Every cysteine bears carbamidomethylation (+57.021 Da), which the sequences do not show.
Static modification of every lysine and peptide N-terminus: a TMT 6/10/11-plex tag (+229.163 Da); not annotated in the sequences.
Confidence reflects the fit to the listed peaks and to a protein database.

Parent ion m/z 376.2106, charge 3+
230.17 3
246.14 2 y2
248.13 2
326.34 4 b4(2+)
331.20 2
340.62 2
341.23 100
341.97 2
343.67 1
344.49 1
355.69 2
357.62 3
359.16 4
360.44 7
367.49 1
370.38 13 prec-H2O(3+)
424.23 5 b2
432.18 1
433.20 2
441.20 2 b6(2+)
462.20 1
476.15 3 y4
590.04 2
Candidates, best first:
1. GHLNTEAR, probability 0.99
Theoretical neutral mass: 1125.6094 Da
Explained intensity: 18%
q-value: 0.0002
Species: Mus musculus
Order not shown by the fragments: G1-H2, L3-N4, T5-E6, A7-R8

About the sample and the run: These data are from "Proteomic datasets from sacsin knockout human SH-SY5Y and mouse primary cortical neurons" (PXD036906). Source species: Mus musculus. For digestion, trypsin was used. Fragmentation used: CID. Fragment tolerance: 0.5 m/z.